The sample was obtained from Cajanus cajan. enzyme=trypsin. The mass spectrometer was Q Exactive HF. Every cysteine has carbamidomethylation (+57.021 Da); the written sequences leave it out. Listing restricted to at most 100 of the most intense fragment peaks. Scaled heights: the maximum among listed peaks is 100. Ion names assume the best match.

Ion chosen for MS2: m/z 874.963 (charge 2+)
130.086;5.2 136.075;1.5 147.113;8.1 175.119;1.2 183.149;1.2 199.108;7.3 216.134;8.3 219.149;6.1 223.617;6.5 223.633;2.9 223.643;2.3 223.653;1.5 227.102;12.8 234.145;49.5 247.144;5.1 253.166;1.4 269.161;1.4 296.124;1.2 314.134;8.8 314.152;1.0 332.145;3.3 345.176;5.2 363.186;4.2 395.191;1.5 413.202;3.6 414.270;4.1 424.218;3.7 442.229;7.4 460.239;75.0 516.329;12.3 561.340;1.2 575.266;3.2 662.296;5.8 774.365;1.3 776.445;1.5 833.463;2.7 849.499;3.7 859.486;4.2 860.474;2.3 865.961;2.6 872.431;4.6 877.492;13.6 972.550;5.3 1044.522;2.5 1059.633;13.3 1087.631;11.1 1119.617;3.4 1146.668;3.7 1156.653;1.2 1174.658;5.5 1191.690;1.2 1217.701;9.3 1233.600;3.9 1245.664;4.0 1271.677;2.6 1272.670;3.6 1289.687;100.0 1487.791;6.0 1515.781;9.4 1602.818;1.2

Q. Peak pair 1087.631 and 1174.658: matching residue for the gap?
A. The gap equals 87.027 and corresponds to serine (S), which has a residue mass of 87.032.

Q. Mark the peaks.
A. 147.11 [y1], 234.15 [y2], 363.19 [y3], 460.24 [y4], 575.27 [y5], 662.30 [y6], 872.43 [y8], 1233.60 [y11], 247.14 [b2], 516.33 [b4], 776.45 [b6], 877.49 [b7], 1087.63 [b9], 1174.66 [b10], 1289.69 [b11], 1515.78 [b13], 1602.82 [b14], 130.09 [y1-NH3], 216.13 [y2-H2O], 345.18 [y3-H2O], 442.23 [y4-H2O], 859.49 [b7-H2O], 1156.65 [b10-H2O], 1271.68 [b11-H2O], 1272.67 [b11-NH3], 219.15 [a2], 849.50 [a7], 1059.63 [a9], 1146.67 [a10], 1487.79 [a13], 865.96 [prec-H2O++], 199.11 [int(TP)], 227.10 [int(PE)], 296.12 [int(PES-H2O)], 314.13 [int(PES)], 413.20 [int(PISD)], 136.08 [Imm-Y]

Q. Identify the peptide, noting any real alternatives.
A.
* FVIRPYTPISDPESK	99%

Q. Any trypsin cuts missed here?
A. It has none.